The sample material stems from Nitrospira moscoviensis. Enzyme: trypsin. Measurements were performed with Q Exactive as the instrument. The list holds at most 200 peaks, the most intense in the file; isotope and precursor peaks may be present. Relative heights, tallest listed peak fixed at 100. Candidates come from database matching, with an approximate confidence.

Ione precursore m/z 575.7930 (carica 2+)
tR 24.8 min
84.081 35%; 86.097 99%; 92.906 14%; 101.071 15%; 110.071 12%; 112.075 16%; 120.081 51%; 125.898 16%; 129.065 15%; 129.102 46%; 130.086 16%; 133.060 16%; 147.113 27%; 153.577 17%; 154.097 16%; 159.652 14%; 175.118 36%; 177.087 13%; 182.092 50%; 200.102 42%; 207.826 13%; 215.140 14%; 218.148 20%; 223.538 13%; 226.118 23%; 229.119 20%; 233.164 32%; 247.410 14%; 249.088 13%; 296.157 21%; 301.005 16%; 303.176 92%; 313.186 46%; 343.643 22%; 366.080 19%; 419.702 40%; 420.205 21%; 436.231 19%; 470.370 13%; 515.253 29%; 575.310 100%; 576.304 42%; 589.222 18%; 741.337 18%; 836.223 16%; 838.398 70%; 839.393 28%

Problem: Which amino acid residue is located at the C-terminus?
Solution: Arginine, R.

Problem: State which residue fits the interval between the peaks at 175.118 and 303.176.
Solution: Taking the difference yields 128.058, in agreement with glutamine (Q), residue mass 128.059.

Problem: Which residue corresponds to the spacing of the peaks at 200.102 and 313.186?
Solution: Difference 113.084, in line with leucine or isoleucine (L/I) (residue mass 113.084).

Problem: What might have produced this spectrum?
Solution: QALPPEPDQR (secure, 99%)

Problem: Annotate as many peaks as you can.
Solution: L/I immonium 86.097, a1 101.071, y1 175.118, b2-H2O 182.092, b2 200.102, b3-NH3 296.157, y2 303.176, b3 313.186, y7++ 419.702, y7++ isotope 420.205, y4 515.253, y7 838.398

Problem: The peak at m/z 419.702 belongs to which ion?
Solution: At m/z 419.702 the ion is y7++, which denotes the last 7 residues (PPEPDQR), charge 2+.

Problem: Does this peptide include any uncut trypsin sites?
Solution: Missed sites: 0.

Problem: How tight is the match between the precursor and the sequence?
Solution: With a calculated m/z of 575.7962, the error comes to -5.5 ppm.